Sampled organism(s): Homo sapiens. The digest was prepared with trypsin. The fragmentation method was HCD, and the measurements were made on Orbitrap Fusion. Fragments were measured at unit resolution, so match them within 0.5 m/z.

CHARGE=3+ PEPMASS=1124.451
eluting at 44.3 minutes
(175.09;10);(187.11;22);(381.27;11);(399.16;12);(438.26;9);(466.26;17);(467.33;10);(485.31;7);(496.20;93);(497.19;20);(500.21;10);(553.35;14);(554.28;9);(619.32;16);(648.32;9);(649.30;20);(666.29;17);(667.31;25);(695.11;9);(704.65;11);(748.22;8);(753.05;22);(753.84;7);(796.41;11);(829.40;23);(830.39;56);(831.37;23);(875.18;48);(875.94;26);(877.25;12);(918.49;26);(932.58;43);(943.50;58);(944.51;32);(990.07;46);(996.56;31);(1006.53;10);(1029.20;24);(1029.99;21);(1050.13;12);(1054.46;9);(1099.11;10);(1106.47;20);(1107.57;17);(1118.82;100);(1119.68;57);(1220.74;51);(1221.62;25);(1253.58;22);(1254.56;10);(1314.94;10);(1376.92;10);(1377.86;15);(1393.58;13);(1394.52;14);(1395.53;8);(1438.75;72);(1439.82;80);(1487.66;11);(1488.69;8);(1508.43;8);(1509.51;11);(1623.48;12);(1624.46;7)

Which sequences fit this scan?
{"SHRDPFFGGMTRDEDDDEEEEEEGGSWGR": "99%"}

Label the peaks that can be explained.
{"496.20": "b4", "1438.75": "y25(2+)", "875.18": "b15(2+)", "990.07": "b17(2+)", "932.58": "b16(2+)", "918.49": "b23(3+)", "753.05": "b13(2+)", "497.19": "b4 isotope", "619.32": "y6", "1394.52": "y12 isotope", "1393.58": "y12", "1050.13": "y27(3+)", "877.25": "y8", "1623.48": "y14", "1487.66": "b13-NH3 or y26-NH3(2+)", "381.27": "b3", "175.09": "y1", "1376.92": "b23(2+)", "1006.53": "y9", "1054.46": "b18(2+)", "748.22": "y7", "1508.43": "y13", "1624.46": "y14 isotope"}